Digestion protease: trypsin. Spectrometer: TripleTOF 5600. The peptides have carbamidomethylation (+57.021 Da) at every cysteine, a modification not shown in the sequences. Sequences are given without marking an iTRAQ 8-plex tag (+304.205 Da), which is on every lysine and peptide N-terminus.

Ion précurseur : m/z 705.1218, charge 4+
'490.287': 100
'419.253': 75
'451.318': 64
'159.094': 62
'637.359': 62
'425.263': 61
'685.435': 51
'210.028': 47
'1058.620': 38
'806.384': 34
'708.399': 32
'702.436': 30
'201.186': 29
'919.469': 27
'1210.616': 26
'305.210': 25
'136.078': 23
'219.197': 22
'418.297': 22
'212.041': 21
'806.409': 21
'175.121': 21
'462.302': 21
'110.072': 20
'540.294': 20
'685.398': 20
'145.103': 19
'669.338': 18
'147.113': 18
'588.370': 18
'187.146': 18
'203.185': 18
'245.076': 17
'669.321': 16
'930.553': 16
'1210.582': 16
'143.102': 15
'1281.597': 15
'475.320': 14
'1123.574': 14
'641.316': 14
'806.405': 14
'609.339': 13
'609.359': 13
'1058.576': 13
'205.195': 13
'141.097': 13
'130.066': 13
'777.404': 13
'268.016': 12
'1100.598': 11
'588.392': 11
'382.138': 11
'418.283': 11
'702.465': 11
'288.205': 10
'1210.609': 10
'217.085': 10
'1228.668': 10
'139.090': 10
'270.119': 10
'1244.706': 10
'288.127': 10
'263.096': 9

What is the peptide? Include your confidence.
LGLNLDQWMTIQSAEQPHK
Posterior probability: 0.90

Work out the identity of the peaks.
m/z 451.32: y1
m/z 588.37: y2
m/z 685.44: y3
m/z 1100.60: y7
m/z 1228.67: y8
m/z 418.30: b1
m/z 475.32: b2
m/z 588.39: b3
m/z 702.44: b4
m/z 930.55: b6
m/z 1058.62: b7
m/z 1244.71: b8
m/z 110.07: H immonium
m/z 159.09: W immonium
m/z 305.21: intact tag